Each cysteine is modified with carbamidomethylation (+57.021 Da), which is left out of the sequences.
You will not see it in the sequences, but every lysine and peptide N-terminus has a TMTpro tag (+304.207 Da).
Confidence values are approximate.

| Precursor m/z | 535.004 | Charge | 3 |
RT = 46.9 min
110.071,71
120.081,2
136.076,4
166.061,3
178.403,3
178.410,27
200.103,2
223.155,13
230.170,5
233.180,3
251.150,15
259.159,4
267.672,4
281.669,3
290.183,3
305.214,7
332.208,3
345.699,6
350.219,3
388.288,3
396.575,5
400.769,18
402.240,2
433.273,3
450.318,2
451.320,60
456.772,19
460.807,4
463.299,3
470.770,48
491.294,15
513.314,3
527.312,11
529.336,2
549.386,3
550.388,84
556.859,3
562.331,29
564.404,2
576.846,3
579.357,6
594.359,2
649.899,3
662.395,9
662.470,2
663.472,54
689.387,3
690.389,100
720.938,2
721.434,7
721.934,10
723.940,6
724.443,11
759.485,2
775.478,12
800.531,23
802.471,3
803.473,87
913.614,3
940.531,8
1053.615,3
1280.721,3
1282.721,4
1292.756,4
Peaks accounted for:
451.320: y1
550.388: y2
663.472: y3
800.531: y4
400.769: y4(2+)
913.614: y5
556.859: y7(2+)
491.294: b1
562.331: b2
690.389: b3
803.473: b4
940.531: b5
470.770: b5(2+)
1053.615: b6
527.312: b6(2+)
576.846: b7(2+)
463.299: a1
662.395: a3
775.478: a4
200.103: int AQ
223.155: int IH-CO
251.150: int IH
350.219: int HLV
110.071: Imm-H
305.214: cleaved tag
Leading candidate: WAQIHLVK
Confidence: 0.99
Alternative assignments: none close
Modified residues: only the fixed ones; Calculated monoisotopic mass: 1601.9903 Da; Share of listed intensity explained: 79%; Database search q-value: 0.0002

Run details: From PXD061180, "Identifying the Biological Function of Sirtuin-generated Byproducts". The material is from Homo sapiens. Experimental condition: strain: HCT116; material: cell lysate; extract: soluble fraction after 48-58 °C heat gradient; multiplexed treatments: water control, O-acetyl-ADP-ribose, ADP-ribose, nicotinamide, NAD, AMP (1 mM each). Digestion: trypsin. Fragment spectra were generated by HCD and measured on Orbitrap Fusion Lumos.